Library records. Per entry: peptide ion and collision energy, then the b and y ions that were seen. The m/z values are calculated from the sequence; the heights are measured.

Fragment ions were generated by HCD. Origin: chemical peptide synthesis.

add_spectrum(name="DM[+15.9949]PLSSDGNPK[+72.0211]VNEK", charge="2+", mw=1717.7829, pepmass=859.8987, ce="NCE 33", data=[
    (147.113,43,"y1"),
    (276.155,36,"y2"),
    (390.198,43,"y3"),
    (489.267,11,"y4"),
    (689.383,21,"y5"),
    (900.479,46,"y7"),
    (957.500,100,"y8"),
    (1246.591,18,"y11")
])

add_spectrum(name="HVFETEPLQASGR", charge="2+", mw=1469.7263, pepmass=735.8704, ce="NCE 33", data=[
    (175.119,4,"y1"),
    (232.140,1,"y2"),
    (237.135,47,"b2"),
    (319.172,1,"y3"),
    (364.706,1,"y7++"),
    (384.203,4,"b3"),
    (390.210,3,"y4"),
    (513.246,3,"b4"),
    (518.268,1,"y5"),
    (614.293,1,"b5"),
    (631.352,1,"y6"),
    (728.405,26,"y7"),
    (743.336,2,"b6"),
    (857.448,7,"y8"),
    (953.473,1,"b8"),
    (958.495,17,"y9"),
    (1081.531,1,"b9"),
    (1087.538,18,"y10"),
    (1234.606,100,"y11"),
    (1333.675,17,"y12")
])

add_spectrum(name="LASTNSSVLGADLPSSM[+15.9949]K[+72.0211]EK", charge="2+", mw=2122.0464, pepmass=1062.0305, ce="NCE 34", data=[
    (147.113,4,"y1"),
    (185.128,14,"b2"),
    (272.160,4,"b3"),
    (276.155,5,"y2"),
    (476.271,19,"y3"),
    (487.251,5,"b5"),
    (574.283,5,"b6"),
    (623.307,10,"y4"),
    (710.339,12,"y5"),
    (797.371,5,"y6"),
    (873.468,4,"b9"),
    (894.424,100,"y7"),
    (1007.508,43,"y8"),
    (1116.553,6,"b12"),
    (1122.535,24,"y9"),
    (1193.572,16,"y10"),
    (1250.593,71,"y11"),
    (1363.677,53,"y12"),
    (1462.746,11,"y13"),
    (1549.778,10,"y14"),
    (1636.810,7,"y15")
])

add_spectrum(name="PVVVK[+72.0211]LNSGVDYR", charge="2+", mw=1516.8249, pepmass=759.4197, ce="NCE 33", data=[
    (175.119,19,"y1"),
    (197.128,100,"b2"),
    (296.197,65,"b3"),
    (338.182,88,"y2"),
    (395.265,20,"b4"),
    (453.209,8,"y3"),
    (562.291,2,"y9++"),
    (595.381,16,"b5"),
    (609.299,8,"y5"),
    (696.331,15,"y6"),
    (708.465,3,"b6"),
    (810.374,45,"y7"),
    (923.458,68,"y8"),
    (1123.574,71,"y9"),
    (1222.643,69,"y10"),
    (1321.711,55,"y11"),
    (1420.779,9,"y12")
])

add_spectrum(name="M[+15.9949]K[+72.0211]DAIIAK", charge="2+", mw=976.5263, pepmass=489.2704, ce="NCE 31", data=[
    (147.113,100,"y1"),
    (218.150,73,"y2"),
    (324.157,7,"b5++"),
    (331.234,40,"y3"),
    (348.159,17,"b2"),
    (415.753,2,"y7++"),
    (416.218,1,"b7++"),
    (444.318,7,"y4"),
    (463.186,8,"b3"),
    (515.355,22,"y5"),
    (534.223,24,"b4"),
    (630.382,57,"y6"),
    (647.307,18,"b5"),
    (760.391,6,"b6"),
    (830.498,3,"y7")
])

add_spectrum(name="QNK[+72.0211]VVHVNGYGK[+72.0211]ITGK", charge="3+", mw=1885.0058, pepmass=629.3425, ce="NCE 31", data=[
    (147.113,15,"y1"),
    (204.134,24,"y2"),
    (305.182,37,"y3"),
    (309.695,2,"y5++"),
    (338.205,4,"y6++"),
    (389.714,8,"b6++"),
    (418.266,18,"y4"),
    (496.270,1,"b8++"),
    (542.293,1,"b4"),
    (606.312,7,"b10++"),
    (618.382,15,"y5"),
    (623.333,100,"y11++"),
    (634.823,1,"b11++"),
    (672.867,13,"y12++"),
    (675.404,35,"y6"),
    (722.401,13,"y13++"),
    (778.421,1,"b6"),
    (822.459,18,"y14++"),
    (838.467,10,"y7"),
    (879.481,2,"y15++"),
    (895.488,27,"y8"),
    (1009.531,23,"y9"),
    (1108.600,25,"y10"),
    (1245.659,2,"y11"),
    (1344.727,2,"y12")
])

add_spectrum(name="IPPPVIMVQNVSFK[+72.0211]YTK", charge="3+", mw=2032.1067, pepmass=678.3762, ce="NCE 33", data=[
    (147.113,56,"y1"),
    (211.144,73,"b2"),
    (248.160,15,"y2"),
    (411.224,21,"y3"),
    (504.318,33,"b5"),
    (611.340,22,"y4"),
    (617.402,38,"b6"),
    (748.443,52,"b7"),
    (758.408,20,"y5"),
    (845.440,100,"y6"),
    (847.511,20,"b8"),
    (911.992,7,"y15++"),
    (944.509,20,"y7"),
    (975.570,19,"b9"),
    (1058.552,35,"y8"),
    (1089.613,25,"b10")
])

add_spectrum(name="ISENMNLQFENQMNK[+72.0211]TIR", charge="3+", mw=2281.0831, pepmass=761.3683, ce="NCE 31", data=[
    (175.119,84,"y1"),
    (201.123,66,"b2"),
    (288.203,53,"y2"),
    (352.208,16,"y5++"),
    (389.251,29,"y3"),
    (417.729,2,"y6++"),
    (444.209,3,"b4"),
    (481.758,8,"y7++"),
    (575.249,30,"b5"),
    (589.367,43,"y4"),
    (676.835,9,"y10++"),
    (689.292,29,"b6"),
    (703.410,100,"y5"),
    (740.864,15,"y11++"),
    (797.406,6,"y12++"),
    (802.376,25,"b7"),
    (834.450,88,"y6"),
    (919.948,4,"y14++"),
    (930.435,5,"b8"),
    (962.509,59,"y7"),
    (1076.552,59,"y8"),
    (1205.594,12,"y9"),
    (1352.663,12,"y10")
])

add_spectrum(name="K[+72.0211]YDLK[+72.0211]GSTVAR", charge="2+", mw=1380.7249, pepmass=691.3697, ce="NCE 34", data=[
    (175.119,24,"y1"),
    (246.156,8,"y2"),
    (345.224,4,"y3"),
    (364.187,18,"b2"),
    (395.725,1,"y7++"),
    (446.272,5,"y4"),
    (452.267,1,"y8++"),
    (479.214,51,"b3"),
    (519.261,1,"b8++"),
    (533.304,6,"y5"),
    (590.326,71,"y6"),
    (592.298,6,"b4"),
    (790.442,51,"y7"),
    (792.414,1,"b5"),
    (903.526,39,"y8"),
    (1018.553,100,"y9"),
    (1181.616,32,"y10")
])

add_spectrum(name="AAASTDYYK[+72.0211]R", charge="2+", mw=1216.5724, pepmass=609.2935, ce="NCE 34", data=[
    (143.081,86,"b2"),
    (175.119,23,"y1"),
    (214.119,27,"b3"),
    (301.151,5,"b4"),
    (375.235,15,"y2"),
    (402.198,1,"b5"),
    (408.698,1,"y5++"),
    (459.222,3,"y6++"),
    (502.738,1,"y7++"),
    (517.225,1,"b6"),
    (538.256,1,"y8++"),
    (538.298,39,"y3"),
    (701.362,79,"y4"),
    (816.389,75,"y5"),
    (917.436,68,"y6"),
    (1004.468,100,"y7"),
    (1075.505,64,"y8"),
    (1146.543,5,"y9")
])

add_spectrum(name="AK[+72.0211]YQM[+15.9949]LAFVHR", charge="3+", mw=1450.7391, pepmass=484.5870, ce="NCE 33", data=[
    (156.593,4,"y2++"),
    (175.119,51,"y1"),
    (206.127,2,"y3++"),
    (272.160,41,"b2"),
    (279.661,5,"y4++"),
    (282.145,11,"b4++"),
    (312.178,28,"y2"),
    (315.180,4,"y5++"),
    (355.663,23,"b5++"),
    (411.246,35,"y3"),
    (435.224,11,"b3"),
    (509.269,2,"y8++"),
    (558.315,100,"y4"),
    (563.282,29,"b4"),
    (590.800,2,"y9++"),
    (629.352,73,"y5"),
    (710.318,27,"b5"),
    (742.436,29,"y6"),
    (823.402,4,"b6"),
    (889.471,14,"y7"),
    (1017.530,2,"y8")
])

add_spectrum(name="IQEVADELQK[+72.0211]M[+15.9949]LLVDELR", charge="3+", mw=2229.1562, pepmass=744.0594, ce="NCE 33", data=[
    (175.119,47,"y1"),
    (242.150,53,"b2"),
    (288.203,37,"y2"),
    (371.193,42,"b3"),
    (417.246,25,"y3"),
    (470.261,12,"b4"),
    (532.273,49,"y4"),
    (541.298,6,"b5"),
    (613.817,10,"b10++"),
    (631.341,68,"y5"),
    (656.325,10,"b6"),
    (744.425,100,"y6"),
    (785.368,15,"b7"),
    (857.509,50,"y7"),
    (898.452,12,"b8"),
    (1004.544,32,"y8"),
    (1026.510,12,"b9"),
    (1204.661,16,"y9"),
    (1332.719,6,"y10")
])

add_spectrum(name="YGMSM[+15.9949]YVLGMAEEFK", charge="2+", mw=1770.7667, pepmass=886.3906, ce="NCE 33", data=[
    (147.113,51,"y1"),
    (221.092,47,"b2"),
    (294.181,45,"y2"),
    (352.133,15,"b3"),
    (423.224,25,"y3"),
    (439.165,7,"b4"),
    (552.266,23,"y4"),
    (623.304,35,"y5"),
    (754.344,21,"y6"),
    (811.365,96,"y7"),
    (924.450,100,"y8"),
    (1023.518,52,"y9"),
    (1186.581,69,"y10")
])